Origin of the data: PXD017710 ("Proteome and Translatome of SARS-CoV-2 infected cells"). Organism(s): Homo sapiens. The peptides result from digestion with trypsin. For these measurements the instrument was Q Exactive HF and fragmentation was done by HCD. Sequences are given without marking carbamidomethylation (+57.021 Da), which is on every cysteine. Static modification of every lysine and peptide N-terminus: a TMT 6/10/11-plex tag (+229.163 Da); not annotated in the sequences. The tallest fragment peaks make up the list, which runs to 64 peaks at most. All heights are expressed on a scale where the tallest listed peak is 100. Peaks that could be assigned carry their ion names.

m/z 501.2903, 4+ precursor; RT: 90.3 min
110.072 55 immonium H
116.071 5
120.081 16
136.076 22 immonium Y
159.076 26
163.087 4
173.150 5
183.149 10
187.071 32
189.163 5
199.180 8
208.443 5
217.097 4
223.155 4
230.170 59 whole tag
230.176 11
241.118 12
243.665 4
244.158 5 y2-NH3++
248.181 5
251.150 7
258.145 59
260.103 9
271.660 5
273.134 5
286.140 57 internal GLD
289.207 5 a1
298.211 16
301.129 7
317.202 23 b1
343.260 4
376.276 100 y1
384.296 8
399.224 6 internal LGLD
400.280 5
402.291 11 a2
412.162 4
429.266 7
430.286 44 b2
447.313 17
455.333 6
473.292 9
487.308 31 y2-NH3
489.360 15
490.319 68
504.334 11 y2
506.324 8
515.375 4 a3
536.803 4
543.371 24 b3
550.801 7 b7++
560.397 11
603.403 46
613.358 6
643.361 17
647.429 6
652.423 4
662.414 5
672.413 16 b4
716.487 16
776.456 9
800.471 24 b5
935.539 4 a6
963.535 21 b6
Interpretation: SLLEQYHLGLDQK (0.99)
Calculated monoisotopic mass: 2001.1301 Da
Precursor mass error: +1.0 ppm
Intensity explained: 50%
Bonds covered: 9 of 12
Order taken from the database: L8-D11